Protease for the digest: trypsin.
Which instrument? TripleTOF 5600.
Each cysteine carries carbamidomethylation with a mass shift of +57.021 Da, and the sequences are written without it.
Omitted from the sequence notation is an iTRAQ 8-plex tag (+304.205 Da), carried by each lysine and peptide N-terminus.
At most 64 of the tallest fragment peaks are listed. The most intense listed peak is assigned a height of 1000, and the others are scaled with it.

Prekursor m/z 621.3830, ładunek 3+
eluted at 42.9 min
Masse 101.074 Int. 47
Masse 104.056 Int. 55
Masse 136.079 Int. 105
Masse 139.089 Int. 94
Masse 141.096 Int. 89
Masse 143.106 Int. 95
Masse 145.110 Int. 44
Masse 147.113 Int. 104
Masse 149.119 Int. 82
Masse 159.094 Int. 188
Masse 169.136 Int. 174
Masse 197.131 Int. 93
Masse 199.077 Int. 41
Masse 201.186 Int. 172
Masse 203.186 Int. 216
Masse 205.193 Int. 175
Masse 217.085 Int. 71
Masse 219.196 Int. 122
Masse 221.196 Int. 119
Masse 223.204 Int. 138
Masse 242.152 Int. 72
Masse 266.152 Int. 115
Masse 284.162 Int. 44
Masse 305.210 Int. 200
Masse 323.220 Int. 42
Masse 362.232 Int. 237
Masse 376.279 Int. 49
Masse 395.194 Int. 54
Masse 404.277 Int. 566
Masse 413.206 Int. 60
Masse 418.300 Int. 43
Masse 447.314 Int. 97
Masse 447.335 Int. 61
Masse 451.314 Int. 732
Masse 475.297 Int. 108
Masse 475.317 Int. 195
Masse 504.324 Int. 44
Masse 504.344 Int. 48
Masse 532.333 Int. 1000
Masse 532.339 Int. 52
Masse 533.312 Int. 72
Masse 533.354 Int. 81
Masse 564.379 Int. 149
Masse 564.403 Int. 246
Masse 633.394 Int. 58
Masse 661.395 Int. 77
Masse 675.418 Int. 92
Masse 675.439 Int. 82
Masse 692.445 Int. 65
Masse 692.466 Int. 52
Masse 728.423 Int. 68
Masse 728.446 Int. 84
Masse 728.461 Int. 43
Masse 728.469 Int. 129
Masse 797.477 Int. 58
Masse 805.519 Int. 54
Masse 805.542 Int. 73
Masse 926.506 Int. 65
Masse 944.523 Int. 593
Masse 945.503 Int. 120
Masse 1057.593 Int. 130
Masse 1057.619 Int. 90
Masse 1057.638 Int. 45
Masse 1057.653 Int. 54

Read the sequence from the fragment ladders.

Charge 3+ and m/z 621.3830 put the neutral mass of the precursor at 1861.127 Da.

With water plus a proton (19.018) as the starting point, the y ladder from the C-terminus reads:
y1 451.314: +432.296 = K(+304.21)
y2 564.403: +113.089 = L/I
y3 692.466: +128.063 = Q
y4 805.542: +113.076 = L/I
From: last y ion; to: whole peptide (MH+); difference: 1056.59 = a gap that this step does not resolve

b ladder (N-terminus first), start = proton (1.007):
b1 404.277: +403.270 = V with the terminal +304.21
b2 532.339: +128.062 = Q
b4 728.461: +196.122 = possibly P + V
b6 944.523: +216.062 = possibly D + T, or E + S
b7 1057.619: +113.096 = L/I

So far the sequence reads VQ{196.122}{216.062}LLQLK, with masses in place of the unread parts. Mass does not tell L from I, so L stands for either.

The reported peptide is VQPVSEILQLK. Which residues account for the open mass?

196.122 Da is PV, whose residues add up to 196.121.
216.062 Da is SE, whose residues add up to 216.075.
Total: 1861.150 Da calculated, 1861.127 Da from the precursor.

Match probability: 0.99
Peak assignments:
m/z 266.152: internal PVS-H2O
m/z 284.162: internal PVS
m/z 305.210: whole tag
m/z 376.279: a1
m/z 404.277: b1
m/z 413.206: internal PVSE
m/z 451.314: y1
m/z 504.344: a2
m/z 532.339: b2
m/z 564.403: y2
m/z 675.439: y3-NH3
m/z 692.466: y3
m/z 728.461: b4
m/z 797.477: b5-H2O
m/z 805.542: y4
m/z 944.523: b6
m/z 1057.619: b7